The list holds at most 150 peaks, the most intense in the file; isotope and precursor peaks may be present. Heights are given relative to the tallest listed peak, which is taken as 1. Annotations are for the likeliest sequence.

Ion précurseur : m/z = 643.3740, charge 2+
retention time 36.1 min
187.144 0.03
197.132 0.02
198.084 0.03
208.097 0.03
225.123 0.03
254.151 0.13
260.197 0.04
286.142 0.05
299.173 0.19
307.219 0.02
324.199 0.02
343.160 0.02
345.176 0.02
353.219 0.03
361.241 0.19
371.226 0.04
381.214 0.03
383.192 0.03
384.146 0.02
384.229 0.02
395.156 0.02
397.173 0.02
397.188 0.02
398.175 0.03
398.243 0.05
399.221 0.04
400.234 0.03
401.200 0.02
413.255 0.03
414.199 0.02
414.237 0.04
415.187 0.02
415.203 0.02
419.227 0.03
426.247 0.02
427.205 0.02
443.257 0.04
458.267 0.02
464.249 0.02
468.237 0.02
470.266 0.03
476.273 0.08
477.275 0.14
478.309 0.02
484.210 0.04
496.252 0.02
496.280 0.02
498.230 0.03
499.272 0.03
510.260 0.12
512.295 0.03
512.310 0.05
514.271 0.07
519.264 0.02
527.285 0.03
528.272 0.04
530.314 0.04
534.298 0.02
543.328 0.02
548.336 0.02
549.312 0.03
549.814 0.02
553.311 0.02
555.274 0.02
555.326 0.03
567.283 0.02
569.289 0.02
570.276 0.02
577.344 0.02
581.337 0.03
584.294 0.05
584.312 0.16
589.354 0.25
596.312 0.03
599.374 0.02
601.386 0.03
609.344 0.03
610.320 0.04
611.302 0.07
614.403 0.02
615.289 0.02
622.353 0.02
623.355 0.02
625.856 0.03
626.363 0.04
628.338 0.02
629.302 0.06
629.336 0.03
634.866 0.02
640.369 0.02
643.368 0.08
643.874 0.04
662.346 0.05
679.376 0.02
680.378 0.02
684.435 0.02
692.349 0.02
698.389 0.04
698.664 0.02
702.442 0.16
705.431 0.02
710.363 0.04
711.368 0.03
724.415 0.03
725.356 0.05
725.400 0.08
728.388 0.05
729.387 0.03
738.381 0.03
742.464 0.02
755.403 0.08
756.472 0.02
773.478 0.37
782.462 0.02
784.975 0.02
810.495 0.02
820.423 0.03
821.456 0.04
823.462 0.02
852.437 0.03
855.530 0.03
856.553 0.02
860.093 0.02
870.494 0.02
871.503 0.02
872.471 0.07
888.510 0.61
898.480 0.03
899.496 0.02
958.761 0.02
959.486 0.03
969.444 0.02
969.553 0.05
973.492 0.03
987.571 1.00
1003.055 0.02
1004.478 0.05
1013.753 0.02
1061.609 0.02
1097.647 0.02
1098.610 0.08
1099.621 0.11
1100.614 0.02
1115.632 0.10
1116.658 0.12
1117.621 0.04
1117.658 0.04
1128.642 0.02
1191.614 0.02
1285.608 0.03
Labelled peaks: 260.20 is y2, 361.24 is y3, 476.27 is y4, 589.35 is y5, 702.44 is y6, 773.48 is y7, 888.51 is y8, 987.57 is y9, 1115.63 is y10, 299.17 is b2, 398.24 is b3, 584.31 is b5, 458.27 is y4-H2O, 684.44 is y6-H2O, 870.49 is y8-H2O, 969.55 is y9-H2O, 1098.61 is y10-NH3, 549.31 is y10-H2O++, 381.21 is b3-NH3, 567.28 is b5-NH3, 679.38 is b6-H2O, 634.87 is parent-NH3++, 286.14 is internal-VDA, 343.16 is internal-QVD, 414.20 is internal-QVDA, 549.81 is y10-H2O++ isotope, 871.50 is y8-H2O isotope
Best hit: (cam)-LQVDALIDTIK (confidence 90%)
Modified residues: carbamidomethylation on the N-terminus
Theoretical neutral mass: 1284.7289 Da
Error: +3.5 ppm
Share of listed intensity explained: 47%
Bonds covered: 9 of 10
Protein: Unconventional myosin-XVIIIa (Myo18a, Q9JMH9)
Location: 1023-1033
Organism: Mus musculus
Residues whose order the peaks leave open: I10-K11

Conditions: Origin (species): Mus musculus. Experimental condition: material: bone marrow myeloma cells; treatment: immunoprecipitation with anti-YBX1 antibody; extract: YBX1 immunoprecipitate, in-gel trypsin digest. Digested with trypsin. The spectra come from Q Exactive HF, and fragmentation was by CID.